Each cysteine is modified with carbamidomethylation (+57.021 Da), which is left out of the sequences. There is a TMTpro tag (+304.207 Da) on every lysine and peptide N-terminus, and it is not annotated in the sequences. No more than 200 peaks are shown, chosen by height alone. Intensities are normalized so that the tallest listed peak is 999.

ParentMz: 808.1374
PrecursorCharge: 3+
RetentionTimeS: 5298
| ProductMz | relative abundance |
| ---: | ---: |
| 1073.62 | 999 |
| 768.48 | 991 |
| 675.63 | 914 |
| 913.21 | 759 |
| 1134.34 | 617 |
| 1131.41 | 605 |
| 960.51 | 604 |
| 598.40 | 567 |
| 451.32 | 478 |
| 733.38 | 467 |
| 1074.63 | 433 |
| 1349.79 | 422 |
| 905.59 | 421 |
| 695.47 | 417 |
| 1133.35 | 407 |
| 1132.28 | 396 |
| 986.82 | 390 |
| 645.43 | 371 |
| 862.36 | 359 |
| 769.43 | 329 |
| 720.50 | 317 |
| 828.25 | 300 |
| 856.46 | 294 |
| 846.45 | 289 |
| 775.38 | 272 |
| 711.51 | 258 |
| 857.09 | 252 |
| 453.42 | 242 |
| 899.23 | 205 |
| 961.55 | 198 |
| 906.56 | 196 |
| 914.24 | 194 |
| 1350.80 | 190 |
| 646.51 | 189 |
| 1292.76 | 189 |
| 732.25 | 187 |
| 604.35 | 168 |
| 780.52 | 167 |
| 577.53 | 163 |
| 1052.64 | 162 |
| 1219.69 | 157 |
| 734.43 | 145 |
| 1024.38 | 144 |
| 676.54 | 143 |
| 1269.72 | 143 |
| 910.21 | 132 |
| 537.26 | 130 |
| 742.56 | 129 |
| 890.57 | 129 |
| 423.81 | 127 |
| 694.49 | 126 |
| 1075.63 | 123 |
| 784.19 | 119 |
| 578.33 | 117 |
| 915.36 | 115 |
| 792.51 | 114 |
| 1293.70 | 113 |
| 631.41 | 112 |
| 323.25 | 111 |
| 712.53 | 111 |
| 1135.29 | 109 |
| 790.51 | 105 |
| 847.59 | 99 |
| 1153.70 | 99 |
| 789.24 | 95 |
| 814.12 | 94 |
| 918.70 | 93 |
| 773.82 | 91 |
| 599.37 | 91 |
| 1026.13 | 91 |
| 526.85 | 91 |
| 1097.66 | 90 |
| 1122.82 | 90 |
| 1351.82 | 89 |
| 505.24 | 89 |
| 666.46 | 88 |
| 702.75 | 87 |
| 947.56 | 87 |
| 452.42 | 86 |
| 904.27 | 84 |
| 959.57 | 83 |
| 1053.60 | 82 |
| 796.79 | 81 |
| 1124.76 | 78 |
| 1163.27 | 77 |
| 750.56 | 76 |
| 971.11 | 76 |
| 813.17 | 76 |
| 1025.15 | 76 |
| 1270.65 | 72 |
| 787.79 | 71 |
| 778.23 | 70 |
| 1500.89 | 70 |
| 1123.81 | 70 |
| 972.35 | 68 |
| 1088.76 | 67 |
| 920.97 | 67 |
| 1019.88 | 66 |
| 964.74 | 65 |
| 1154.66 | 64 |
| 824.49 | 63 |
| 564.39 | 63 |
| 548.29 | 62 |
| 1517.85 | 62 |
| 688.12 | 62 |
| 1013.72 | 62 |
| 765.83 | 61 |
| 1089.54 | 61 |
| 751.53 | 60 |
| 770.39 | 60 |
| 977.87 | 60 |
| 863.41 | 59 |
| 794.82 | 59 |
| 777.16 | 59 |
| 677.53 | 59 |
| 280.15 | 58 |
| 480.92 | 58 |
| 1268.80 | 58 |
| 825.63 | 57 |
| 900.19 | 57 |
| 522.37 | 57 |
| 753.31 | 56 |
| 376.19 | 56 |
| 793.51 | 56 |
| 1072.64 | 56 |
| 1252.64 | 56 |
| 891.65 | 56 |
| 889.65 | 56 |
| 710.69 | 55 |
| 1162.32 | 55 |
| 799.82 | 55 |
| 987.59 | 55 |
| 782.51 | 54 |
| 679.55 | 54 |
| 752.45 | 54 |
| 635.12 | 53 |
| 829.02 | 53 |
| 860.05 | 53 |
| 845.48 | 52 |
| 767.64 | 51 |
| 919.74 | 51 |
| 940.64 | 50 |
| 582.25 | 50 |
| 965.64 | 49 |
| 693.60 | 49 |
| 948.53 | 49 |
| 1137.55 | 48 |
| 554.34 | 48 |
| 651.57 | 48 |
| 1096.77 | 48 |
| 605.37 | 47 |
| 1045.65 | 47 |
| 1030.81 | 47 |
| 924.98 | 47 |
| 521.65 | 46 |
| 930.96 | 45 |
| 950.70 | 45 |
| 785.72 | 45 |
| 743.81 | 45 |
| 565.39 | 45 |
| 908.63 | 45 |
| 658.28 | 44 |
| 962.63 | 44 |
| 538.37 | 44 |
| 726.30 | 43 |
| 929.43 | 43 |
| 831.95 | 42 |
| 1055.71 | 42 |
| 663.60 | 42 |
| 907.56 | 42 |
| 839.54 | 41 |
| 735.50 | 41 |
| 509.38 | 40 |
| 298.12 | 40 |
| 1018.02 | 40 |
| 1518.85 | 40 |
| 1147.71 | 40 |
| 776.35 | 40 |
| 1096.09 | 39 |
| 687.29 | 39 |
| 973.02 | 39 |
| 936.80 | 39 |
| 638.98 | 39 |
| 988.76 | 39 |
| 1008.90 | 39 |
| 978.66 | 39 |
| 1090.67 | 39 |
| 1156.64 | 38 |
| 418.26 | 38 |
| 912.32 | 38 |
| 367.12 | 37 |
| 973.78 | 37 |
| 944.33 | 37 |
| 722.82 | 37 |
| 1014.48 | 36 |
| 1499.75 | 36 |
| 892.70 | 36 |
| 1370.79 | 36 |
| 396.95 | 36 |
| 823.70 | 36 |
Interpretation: AEVEINIPVTFHGLFK (prob. 0.99)
Mods: only the fixed ones
Elemental formula: C102[13C]14H182N22[15N]4O29
Calculated monoisotopic mass: 2421.3917 Da
Mass error: -0.6 ppm
Backbone bonds with an ion: 14 of 15
Protein match: Retinoid isomerohydrolase (RPE65, Q16518)
Position in protein: 516-531
Protein's organism: Homo sapiens
Stretches of unproven order: P8-V9
Peak assignments:
- y(1), 451.32
- y(2), 598.40
- y(3), 711.51
- y(4), 768.48
- y(5), 905.59
- y(5)^2, 453.42
- y(6), 1052.64
- y(7), 1153.70
- y(9), 1349.79
- y(9)^2, 675.63
- y(10)^2, 732.25
- y(11)^2, 789.24
- y(13)^2, 910.21
- y(14)^2, 959.57
- y(15)^2, 1024.38
- b(1), 376.19
- b(2), 505.24
- b(3), 604.35
- b(4), 733.38
- b(5), 846.45
- b(6), 960.51
- b(7), 1073.62
- b(9), 1269.72
- b(10), 1370.79
- b(11), 1517.85
- b(12)^2, 828.25
- b(13)^2, 856.46
- b(14)^2, 913.21
- b(15)^2, 986.82
- y(3)-17, 694.49
- y(1) M+1, 452.42
- y(2) M+1, 599.37
- b(3) M+1, 605.37
- y(3) M+1, 712.53
- b(4) M+1, 734.43
- y(4) M+1, 769.43
- b(5) M+1, 847.59
- y(5) M+1, 906.56
- b(6) M+1, 961.55
- y(6) M+1, 1053.60
- b(7) M+1, 1074.63
- y(7) M+1, 1154.66
- b(9) M+1, 1270.65
- y(9) M+1, 1350.80
- b(11) M+1, 1518.85

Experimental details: The sample was taken from Homo sapiens. Sample conditions: material: retina (macular punch inferior to fovea); mixed in multiplex: post-mortem interval 12 h and 18 h, 7 donors; fraction: high pH fraction 33% acetonitrile. Cleaved with trypsin. Mass spectrometer Orbitrap Eclipse, fragmentation CID. Fragment m/z values are accurate only to about 0.5.